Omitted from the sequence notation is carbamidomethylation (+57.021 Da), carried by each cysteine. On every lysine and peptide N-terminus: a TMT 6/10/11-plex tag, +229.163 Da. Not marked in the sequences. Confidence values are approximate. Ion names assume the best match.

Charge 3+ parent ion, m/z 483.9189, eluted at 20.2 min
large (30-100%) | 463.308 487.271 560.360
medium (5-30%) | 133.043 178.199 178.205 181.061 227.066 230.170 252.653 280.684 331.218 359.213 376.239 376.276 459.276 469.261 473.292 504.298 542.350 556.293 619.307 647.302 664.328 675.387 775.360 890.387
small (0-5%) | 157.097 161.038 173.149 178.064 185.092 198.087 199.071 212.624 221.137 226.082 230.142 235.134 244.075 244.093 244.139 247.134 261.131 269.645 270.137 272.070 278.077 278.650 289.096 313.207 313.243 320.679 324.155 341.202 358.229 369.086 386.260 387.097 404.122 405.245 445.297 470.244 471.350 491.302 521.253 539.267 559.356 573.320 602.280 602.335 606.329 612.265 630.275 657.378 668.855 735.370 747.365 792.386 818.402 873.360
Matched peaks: 376.276 -> y1 +K, 463.308 -> y2 +S, 560.360 -> y3 +P, 280.684 -> y3²⁺, 675.387 -> y4 +D, 359.213 -> b1 +E, 487.271 -> b2 +Q, 647.302 -> b3 +C, 775.360 -> b4 +Q, 890.387 -> b5 +D, 445.297 -> y2-H2O, 542.350 -> y3-H2O, 657.378 -> y4-H2O, 469.261 -> b2-H2O, 470.244 -> b2-NH3, 630.275 -> b3-NH3, 873.360 -> b5-NH3, 331.218 -> a1, 459.276 -> a2, 619.307 -> a3, 747.365 -> a4, 157.097 -> internal PS-CO, 185.092 -> internal PS, 244.093 -> internal QD, 289.096 -> internal QC, 404.122 -> internal CQD, 133.043 -> imm C(cam), 230.170 -> intact tag
ID: EQCQDPSK
ID confidence: firm
Chemical formula: C54[13C]8H102N14[15N]2O21S
Mass error: +0.9 ppm
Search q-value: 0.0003
Protein: Nicastrin (Ncstn, P57716)
Location: 583-590
Taxon: Mus musculus
Observed mass: 1448.735 Da
Order taken from the database: none

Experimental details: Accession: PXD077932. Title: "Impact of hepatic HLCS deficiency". The analysed material came from Mus musculus. Sample details: run type: fraction series; material: liver; genotype: Hlcs floxed; time: 24 h fasted; tmt mix: eGFP-injected control and iCre-injected Hlcs liver knockout; fraction: 9. Peptides were generated by digestion with trypsin. The instrument was Orbitrap Fusion Lumos, and the fragmentation method was HCD.